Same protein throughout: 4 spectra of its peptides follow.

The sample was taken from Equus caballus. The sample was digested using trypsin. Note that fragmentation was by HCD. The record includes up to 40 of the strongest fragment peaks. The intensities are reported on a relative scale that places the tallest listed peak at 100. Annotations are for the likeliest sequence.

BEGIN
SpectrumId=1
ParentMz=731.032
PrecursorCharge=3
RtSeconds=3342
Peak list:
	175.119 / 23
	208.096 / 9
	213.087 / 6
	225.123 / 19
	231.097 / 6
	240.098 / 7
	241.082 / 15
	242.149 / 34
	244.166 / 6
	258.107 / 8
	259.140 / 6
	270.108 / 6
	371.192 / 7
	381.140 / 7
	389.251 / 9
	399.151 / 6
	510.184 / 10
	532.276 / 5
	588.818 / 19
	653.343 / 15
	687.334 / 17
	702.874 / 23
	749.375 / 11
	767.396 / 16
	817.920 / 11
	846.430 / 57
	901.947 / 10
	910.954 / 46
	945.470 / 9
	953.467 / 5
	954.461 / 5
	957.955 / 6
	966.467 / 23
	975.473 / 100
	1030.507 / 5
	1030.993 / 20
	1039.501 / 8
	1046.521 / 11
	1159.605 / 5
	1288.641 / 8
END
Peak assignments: 175.119 (y1 +R) | 389.251 (y3 +IT) | 749.375 (y7) | 532.276 (y10(2+) +TGR) | 588.818 (y11(2+) +L) | 653.343 (y12(2+) +E) | 702.874 (y13(2+) +V) | 767.396 (y14(2+) +E) | 817.920 (y15(2+) +T) | 846.430 (y16(2+) +G) | 910.954 (y17(2+) +E) | 975.473 (y18(2+) +E) | 1039.501 (y19(2+) +Q) | 242.149 (b2 +IQ) | 371.192 (b3 +E) | 259.140 (y2-17) | 945.470 (y9-17) | 1046.521 (y10-17) | 1159.605 (y11-17) | 1288.641 (y12-17) | 901.947 (y17-18(2+)) | 966.467 (y18-18(2+)) | 1030.993 (y19-17(2+)) | 225.123 (b2-17) | 213.087 (internal TE-18) | 231.097 (internal TE) | 240.098 (internal QE-18) | 258.107 (internal QE)
Proposed peptides:
1. IQEEGTEVELTGRGSSEITR, probability 99%

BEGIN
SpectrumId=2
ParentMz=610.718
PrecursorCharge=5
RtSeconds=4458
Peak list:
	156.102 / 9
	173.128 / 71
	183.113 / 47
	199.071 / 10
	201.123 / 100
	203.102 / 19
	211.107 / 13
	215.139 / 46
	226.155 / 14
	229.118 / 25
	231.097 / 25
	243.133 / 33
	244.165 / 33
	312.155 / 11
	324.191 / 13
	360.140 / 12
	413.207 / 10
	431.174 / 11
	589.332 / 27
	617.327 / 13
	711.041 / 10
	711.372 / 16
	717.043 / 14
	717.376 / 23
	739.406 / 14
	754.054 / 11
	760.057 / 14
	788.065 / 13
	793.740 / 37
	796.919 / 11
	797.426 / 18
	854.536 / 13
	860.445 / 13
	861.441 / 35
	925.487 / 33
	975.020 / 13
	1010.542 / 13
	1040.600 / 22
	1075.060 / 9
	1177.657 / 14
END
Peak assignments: 244.165 (y2 +PK) | 1040.600 (y8) | 1177.657 (y9 +H) | 589.332 (y9(2+)) | 739.406 (y12(2+) +NSV) | 796.919 (y13(2+) +D) | 861.441 (y14(2+) +E) | 925.487 (y15(2+) +K) | 617.327 (y15(3+)) | 975.020 (y16(2+) +V) | 1010.542 (y17(2+) +A) | 1075.060 (y18(2+) +E) | 717.043 (y18(3+)) | 760.057 (y19(3+) +E) | 793.740 (y20(3+) +T) | 860.445 (y22(3+) +SL) | 229.118 (b2 +EV) | 226.155 (y2-18) | 211.107 (b2-18) | 324.191 (b3-18) | 201.123 (a2) | 203.102 (internal TE-28) | 215.139 (internal LT) | 231.097 (internal TE) | 243.133 (internal LE) | 360.140 (internal TEE) | 431.174 (internal TEEA) | 717.376 (y18(3+) isotope) | 797.426 (y13(2+) isotope)
Proposed peptides:
1. EVLESLTEEAVKEDNSVHWTRPQKPK, probability 99%

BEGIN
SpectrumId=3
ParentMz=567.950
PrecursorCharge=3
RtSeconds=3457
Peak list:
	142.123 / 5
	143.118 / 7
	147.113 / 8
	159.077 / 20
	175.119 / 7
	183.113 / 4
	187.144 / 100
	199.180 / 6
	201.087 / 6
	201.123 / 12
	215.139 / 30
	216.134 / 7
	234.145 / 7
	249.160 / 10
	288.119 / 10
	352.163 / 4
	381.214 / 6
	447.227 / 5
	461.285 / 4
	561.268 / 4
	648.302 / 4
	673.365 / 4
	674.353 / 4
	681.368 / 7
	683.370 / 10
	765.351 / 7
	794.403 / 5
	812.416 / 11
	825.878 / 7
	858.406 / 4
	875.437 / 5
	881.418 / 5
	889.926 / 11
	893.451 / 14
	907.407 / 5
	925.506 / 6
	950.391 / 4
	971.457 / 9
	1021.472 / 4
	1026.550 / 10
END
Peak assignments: 147.113 (y1 +K) | 234.145 (y2 +S) | 381.214 (y3 +F) | 683.370 (y6 +SSK) | 812.416 (y7 +E) | 925.506 (y8 +I) | 1026.550 (y9 +T) | 159.077 (b2 +TG) | 216.134 (y2-18) | 794.403 (y7-18) | 288.119 (internal SAE)
Proposed peptides:
1. TGMSAEVTIESSKFSK, probability 99%

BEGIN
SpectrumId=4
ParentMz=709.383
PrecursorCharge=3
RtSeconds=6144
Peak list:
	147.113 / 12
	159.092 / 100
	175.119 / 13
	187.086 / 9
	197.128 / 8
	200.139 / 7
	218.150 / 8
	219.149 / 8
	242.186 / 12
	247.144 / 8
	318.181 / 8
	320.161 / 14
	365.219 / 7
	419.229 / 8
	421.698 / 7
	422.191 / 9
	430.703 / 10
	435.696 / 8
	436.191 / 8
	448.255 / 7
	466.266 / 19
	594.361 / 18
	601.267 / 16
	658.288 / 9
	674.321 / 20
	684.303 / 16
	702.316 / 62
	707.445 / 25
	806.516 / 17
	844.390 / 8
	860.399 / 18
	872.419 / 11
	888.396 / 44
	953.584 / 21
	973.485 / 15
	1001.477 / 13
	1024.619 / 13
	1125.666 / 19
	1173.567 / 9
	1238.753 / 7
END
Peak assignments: 147.113 (y1 +K) | 218.150 (y2 +A) | 365.219 (y3 +F) | 466.266 (y4 +T) | 594.361 (y5 +K) | 707.445 (y6 +L) | 806.516 (y7 +V) | 953.584 (y8 +F) | 1024.619 (y9 +A) | 1125.666 (y10 +T) | 1238.753 (y11 +L) | 601.267 (b6) | 702.316 (b7 +T) | 888.396 (b8 +W) | 1001.477 (b9 +L) | 1173.567 (b11 +TA) | 200.139 (y2-18) | 448.255 (y4-18) | 684.303 (b7-18) | 435.696 (b8-18(2+)) | 436.191 (b8-17(2+)) | 674.321 (a7) | 860.399 (a8) | 973.485 (a9) | 219.149 (internal FV-28) | 242.186 (internal LK) | 247.144 (internal FV) | 318.181 (internal AFV) | 320.161 (internal TAF) | 419.229 (internal TAFV) | 159.092 (W immonium)
Proposed peptides:
1. GRSEGNTWLTAFVLKTFAK, probability 99%

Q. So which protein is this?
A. Alpha-2-macroglobulin (A2M, F6RI47).

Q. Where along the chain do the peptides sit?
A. IQEEGTEVELTGRGSSEITR (326-345), GRSEGNTWLTAFVLKTFAK (1036-1054), EVLESLTEEAVKEDNSVHWTRPQKPK (1168-1193), TGMSAEVTIESSKFSK (1275-1290).

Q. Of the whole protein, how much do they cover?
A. 81 of 1476 residues; coverage 5%.